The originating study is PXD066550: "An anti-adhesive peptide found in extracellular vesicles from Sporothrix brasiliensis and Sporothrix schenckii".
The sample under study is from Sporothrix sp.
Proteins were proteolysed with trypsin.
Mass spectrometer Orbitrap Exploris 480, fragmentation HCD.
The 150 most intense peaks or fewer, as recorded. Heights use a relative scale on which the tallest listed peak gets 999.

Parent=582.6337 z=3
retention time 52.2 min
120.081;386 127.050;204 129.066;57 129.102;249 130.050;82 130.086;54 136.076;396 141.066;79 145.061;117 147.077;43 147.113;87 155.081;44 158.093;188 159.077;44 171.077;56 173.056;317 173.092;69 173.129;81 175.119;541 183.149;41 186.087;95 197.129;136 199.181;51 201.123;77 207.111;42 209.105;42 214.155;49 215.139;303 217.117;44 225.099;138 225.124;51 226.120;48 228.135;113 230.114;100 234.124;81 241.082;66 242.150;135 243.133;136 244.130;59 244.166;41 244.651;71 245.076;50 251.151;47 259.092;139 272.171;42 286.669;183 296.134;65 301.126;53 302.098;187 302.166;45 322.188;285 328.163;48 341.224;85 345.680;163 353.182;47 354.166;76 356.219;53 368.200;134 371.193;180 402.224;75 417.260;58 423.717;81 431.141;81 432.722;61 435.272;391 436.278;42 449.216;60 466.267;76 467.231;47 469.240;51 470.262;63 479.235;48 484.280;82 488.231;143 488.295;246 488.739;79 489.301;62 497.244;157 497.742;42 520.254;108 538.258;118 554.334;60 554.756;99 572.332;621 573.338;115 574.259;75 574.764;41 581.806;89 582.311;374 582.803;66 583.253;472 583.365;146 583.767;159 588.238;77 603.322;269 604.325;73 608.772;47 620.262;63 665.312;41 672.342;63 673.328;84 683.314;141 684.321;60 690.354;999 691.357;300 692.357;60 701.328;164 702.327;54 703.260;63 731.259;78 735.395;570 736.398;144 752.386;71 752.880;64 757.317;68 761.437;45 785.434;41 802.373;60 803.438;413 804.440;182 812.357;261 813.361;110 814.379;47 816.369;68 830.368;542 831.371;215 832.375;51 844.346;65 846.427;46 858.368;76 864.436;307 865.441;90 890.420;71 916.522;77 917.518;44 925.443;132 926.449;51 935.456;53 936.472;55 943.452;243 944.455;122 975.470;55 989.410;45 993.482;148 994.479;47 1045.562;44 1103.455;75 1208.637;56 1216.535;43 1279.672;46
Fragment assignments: 175.119 y1 | 417.260 y3 | 488.295 y4 | 244.651 y4++ | 603.322 y5 | 302.166 y5++ | 690.354 y6 | 345.680 y6++ | 803.438 y7 | 402.224 y7++ | 916.522 y8 | 1045.562 y9 | 1208.637 y10 | 1279.672 y11 | 752.386 y13++ | 243.133 b2 | 538.258 b5 | 701.328 b6 | 830.368 b7 | 943.452 b8 | 158.093 y1-NH3 | 672.342 y6-H2O | 673.328 y6-NH3 | 785.434 y7-H2O | 225.124 b2-H2O | 449.216 b4-H2O | 520.254 b5-H2O | 683.314 b6-H2O | 812.357 b7-H2O | 925.443 b8-H2O | 215.139 a2 | 802.373 a7 | 173.129 internal-IS-CO | 186.087 internal-AN | 201.123 internal-IS | 209.105 internal-HA | 225.099 internal-SH | 296.134 internal-SHA | 356.219 internal-EIL | 136.076 immonium Y | 489.301 y4 13C | 604.325 y5 13C | 684.321 b6-H2O 13C | 691.357 y6 13C | 692.357 y6 13C2 | 702.327 b6 13C | 804.440 y7 13C | 813.361 b7-H2O 13C | 831.371 b7 13C | 832.375 b7 13C2 | 917.518 y8 13C | 926.449 b8-H2O 13C | 944.455 b8 13C
Proposed peptides: {"EISHAYEILSDANKR": "99%"}
Modified residues: none | Chemical formula: C75H120N22O26 | Calculated mass: 1744.8744 Da | Bond coverage: 11 of 14 | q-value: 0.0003 | Neutral mass: 1744.879 Da | Stretches of unproven order: E1-I2, S3-H4, N13-K14